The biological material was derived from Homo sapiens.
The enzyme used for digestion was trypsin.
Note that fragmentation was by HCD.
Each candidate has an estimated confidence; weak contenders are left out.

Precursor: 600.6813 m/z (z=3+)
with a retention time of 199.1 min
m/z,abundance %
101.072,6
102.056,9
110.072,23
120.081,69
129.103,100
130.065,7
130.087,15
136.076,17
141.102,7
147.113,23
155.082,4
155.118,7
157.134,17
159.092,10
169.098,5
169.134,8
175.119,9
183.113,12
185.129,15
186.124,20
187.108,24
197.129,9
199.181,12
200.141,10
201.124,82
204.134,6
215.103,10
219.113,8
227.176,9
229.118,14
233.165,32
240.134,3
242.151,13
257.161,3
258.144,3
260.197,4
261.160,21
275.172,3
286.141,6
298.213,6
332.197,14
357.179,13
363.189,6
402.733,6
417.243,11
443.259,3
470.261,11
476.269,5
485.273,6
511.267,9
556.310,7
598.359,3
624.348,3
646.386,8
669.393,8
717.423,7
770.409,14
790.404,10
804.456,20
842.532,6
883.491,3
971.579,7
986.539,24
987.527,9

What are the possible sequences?
DVAKALGDLISATKAAAGK (confident, 99%)

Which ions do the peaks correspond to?
147.113 = y1+, 204.134 = y2+, 275.172 = y3+, 417.243 = y5+, 646.386 = y7+, 717.423 = y8+, 804.456 = y9+, 402.733 = y9++, 215.103 = b2+, 286.141 = b3+, 485.273 = b5+, 598.359 = b6+, 770.409 = b8+, 883.491 = b9+, 129.103 = y1-H2O+, 130.087 = y1-NH3+, 186.124 = y2-H2O+, 257.161 = y3-H2O+, 187.108 = a2+, 258.144 = a3+